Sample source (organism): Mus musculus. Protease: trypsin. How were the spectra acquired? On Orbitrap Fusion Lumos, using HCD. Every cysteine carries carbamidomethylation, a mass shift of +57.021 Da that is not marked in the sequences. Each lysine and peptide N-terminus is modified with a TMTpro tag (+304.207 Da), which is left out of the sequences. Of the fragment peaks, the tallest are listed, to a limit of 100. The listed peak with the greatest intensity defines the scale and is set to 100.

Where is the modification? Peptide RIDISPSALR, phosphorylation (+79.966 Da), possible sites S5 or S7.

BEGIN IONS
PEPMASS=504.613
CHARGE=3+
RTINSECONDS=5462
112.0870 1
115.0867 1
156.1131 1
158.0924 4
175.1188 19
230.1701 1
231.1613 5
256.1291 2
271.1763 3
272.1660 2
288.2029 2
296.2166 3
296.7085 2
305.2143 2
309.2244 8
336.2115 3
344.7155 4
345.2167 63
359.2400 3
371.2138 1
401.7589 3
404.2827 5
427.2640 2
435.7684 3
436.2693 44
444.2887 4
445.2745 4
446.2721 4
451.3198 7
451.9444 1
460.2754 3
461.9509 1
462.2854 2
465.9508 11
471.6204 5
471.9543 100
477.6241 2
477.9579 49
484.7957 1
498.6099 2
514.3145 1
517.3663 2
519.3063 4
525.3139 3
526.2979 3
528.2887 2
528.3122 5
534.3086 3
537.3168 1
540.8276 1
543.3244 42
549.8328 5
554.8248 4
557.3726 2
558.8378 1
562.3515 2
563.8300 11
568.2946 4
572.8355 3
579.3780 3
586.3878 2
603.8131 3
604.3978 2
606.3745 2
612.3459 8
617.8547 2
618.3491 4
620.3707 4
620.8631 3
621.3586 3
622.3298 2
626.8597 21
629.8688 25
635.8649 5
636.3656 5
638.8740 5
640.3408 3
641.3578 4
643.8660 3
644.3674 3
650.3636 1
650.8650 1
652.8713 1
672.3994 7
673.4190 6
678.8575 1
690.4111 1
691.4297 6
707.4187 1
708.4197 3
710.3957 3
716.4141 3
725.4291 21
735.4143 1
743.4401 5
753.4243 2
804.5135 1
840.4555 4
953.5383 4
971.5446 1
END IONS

S5 bears the modification, and the peptide is RIDIS(ph)PSALR. The ions y5(2+) at 272.1660, y4 at 446.2721 and y5 at 543.3244 fit S5 and not S7.

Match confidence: 99%
Fragment annotation: immonium R-NH3 (112.0870), y1-NH3 (158.0924), y1 (175.1188), b1(2+) (231.1613), int PSA (256.1291), y2-NH3 (271.1763), y5(2+) (272.1660), y2 (288.2029), whole tag (305.2143), b3-H2O(2+) (336.2115), b3(2+) (345.2167), y3 (359.2400), b4(2+) (401.7589), b5-H3PO4(2+) (436.2693), y4 (446.2721), parent-H3PO4(3+) (471.9543), b6-H3PO4(2+) (484.7957), parent-H2O(3+) (498.6099), y5-H2O (525.3139), y5-NH3 (526.2979), b7-H3PO4(2+) (528.3122), y5 (543.3244), b2-NH3 (557.3726), b8-H3PO4(2+) (563.8300), b7-H2O(2+) (568.2946), b8-H2O(2+) (603.8131), y6-H3PO4 (612.3459), b9-H3PO4(2+) (620.3707), b3-NH3 (672.3994), y7-H3PO4 (725.4291), y8-H3PO4 (840.4555), y9-H3PO4 (953.5383)